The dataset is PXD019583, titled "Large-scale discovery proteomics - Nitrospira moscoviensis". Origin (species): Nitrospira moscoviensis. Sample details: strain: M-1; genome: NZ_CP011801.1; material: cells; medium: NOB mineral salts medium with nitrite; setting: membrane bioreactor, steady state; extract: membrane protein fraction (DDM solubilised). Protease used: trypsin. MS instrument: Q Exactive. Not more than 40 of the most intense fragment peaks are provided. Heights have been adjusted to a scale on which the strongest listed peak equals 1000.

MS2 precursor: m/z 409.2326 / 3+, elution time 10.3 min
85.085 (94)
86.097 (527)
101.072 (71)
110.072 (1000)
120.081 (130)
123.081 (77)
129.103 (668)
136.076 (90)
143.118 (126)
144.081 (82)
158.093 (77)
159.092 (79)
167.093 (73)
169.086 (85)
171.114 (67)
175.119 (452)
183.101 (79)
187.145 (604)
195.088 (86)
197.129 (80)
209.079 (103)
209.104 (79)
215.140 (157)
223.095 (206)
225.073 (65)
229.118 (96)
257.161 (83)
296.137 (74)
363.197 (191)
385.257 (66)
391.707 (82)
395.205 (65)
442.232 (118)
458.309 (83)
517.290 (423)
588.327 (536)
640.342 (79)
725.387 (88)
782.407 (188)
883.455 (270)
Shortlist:
#1 KTLTGHAGWVR [99%]
Elemental formula: C55H88N18O14
Calculated mass: 1224.6727 Da
Precursor error: +2.6 ppm
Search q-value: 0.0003
From protein: Uncharacterized protein (NITMOv2_3628, A0A0K2GGD6)
Position in protein: 283-293
Taxon: Nitrospira moscoviensis
Neutral mass: 1224.676 Da
Order taken from the database: K1-L3, G8-V10
Marked peaks:
85.085 (94) [none]
86.097 (527) [imm L/I]
101.072 (71) [none]
110.072 (1000) [imm H]
120.081 (130) [none]
123.081 (77) [none]
129.103 (668) [none]
136.076 (90) [none]
143.118 (126) [none]
144.081 (82) [none]
158.093 (77) [y1-17]
159.092 (79) [imm W]
167.093 (73) [int GH-28]
169.086 (85) [none]
171.114 (67) [none]
175.119 (452) [y1]
183.101 (79) [none]
187.145 (604) [int TL-28]
195.088 (86) [int GH]
197.129 (80) [int TL-18]
209.079 (103) [none]
209.104 (79) [int HA]
215.140 (157) [int TL]
223.095 (206) [none]
225.073 (65) [none]
229.118 (96) [none]
257.161 (83) [y2-17]
296.137 (74) [int TGH]
363.197 (191) [y6(2+)]
385.257 (66) [none]
391.707 (82) [y7(2+)]
395.205 (65) [none]
442.232 (118) [y8(2+)]
458.309 (83) [none]
517.290 (423) [y4]
588.327 (536) [y5]
640.342 (79) [none]
725.387 (88) [y6]
782.407 (188) [y7]
883.455 (270) [y8]